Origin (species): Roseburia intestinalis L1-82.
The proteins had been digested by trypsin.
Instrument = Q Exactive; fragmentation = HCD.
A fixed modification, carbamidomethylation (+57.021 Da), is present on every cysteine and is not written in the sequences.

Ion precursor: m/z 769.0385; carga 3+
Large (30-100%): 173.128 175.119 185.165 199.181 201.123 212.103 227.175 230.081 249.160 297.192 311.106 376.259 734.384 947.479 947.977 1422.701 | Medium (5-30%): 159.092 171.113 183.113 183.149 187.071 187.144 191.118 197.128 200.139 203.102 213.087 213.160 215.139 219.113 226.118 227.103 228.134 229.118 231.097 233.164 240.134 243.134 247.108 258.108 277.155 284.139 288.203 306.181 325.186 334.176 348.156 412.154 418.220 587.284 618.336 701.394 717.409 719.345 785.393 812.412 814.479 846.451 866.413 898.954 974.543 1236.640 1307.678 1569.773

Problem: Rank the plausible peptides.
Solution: YM[Oxidation]TPGGIFDAFDKEVTVWGR, 0.99

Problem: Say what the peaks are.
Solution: 175.119 (y1), 311.106 (b2), 947.977 (y17++ 13C), 212.103 (PGG internal), 1422.701 (y12), 947.479 (y17++), 348.156 (b3-CH4SO), 159.092 (imm W), 325.186 (PGGI internal), 1307.678 (y11), 618.336 (y5), 1236.640 (y10), 228.134 (GGI internal), 247.108 (b2-CH4SO), 974.543 (y8), 1569.773 (y13), 846.451 (y7), 587.284 (PGGIFD internal), 412.154 (b3), 898.954 (y16++), 418.220 (y3), 717.409 (y6), 785.393 (y13++)

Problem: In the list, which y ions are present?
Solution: y1, y3, y5, y6, y7, y8, y10, y11, y12, y13, y16 and y17.